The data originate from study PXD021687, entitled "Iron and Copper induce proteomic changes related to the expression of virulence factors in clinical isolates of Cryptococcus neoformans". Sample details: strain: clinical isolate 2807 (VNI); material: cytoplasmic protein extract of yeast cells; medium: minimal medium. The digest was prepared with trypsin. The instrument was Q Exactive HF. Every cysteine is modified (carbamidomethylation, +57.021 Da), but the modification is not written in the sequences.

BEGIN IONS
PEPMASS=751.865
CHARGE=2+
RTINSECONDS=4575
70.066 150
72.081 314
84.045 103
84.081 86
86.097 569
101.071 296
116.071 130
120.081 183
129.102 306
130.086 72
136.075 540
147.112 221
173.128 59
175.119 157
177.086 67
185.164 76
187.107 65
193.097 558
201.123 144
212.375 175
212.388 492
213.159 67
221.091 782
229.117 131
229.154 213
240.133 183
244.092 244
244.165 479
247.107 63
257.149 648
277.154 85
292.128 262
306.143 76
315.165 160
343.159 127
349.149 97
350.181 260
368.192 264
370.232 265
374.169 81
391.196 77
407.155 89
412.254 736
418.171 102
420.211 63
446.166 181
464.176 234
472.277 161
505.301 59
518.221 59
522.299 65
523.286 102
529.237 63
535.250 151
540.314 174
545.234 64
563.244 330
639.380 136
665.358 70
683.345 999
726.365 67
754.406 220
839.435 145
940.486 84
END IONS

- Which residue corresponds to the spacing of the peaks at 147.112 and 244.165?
  The spacing of 97.053 matches proline (P), whose residue mass is 97.053.

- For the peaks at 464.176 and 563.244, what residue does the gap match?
  Peak-to-peak difference 99.068; matches valine (V), residue mass 99.068.

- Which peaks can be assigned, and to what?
  147.112 = y1 +K | 244.165 = y2 +P | 412.254 = y4 +PA | 540.314 = y5 +Q | 639.380 = y6 +V | 754.406 = y7 +D | 940.486 = y8 +W | 221.091 = b2 +GY | 292.128 = b3 +A | 349.149 = b4 +G | 464.176 = b5 +D | 563.244 = b6 +V | 129.102 = y1-H2O | 130.086 = y1-NH3 | 523.286 = y5-NH3 | 446.166 = b5-H2O | 545.234 = b6-H2O | 193.097 = a2 | 535.250 = a6 | 244.092 = int(AGD) | 343.159 = int(DVQ) | 407.155 = int(YAGD) | 529.237 = int(WDVQ) | 70.066 = immonium P | 72.081 = immonium V | 84.045 = immonium Q-NH3 | 84.081 = immonium K-NH3 | 101.071 = immonium Q | 136.075 = immonium Y

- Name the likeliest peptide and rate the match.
  #1 GYAGDVWDVQPAPK - secure, 99%

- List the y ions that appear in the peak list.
  y1, y2, y4, y5, y6, y7 and y8.

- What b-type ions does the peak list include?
  b2, b3, b4, b5 and b6.

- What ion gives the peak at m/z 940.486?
  Peak m/z 940.486 -> y8: the last 8 residues (WDVQPAPK), charge 1+.

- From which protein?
  Formate dehydrogenase (CNAG_06672, J9VNC5), residues 277 to 290.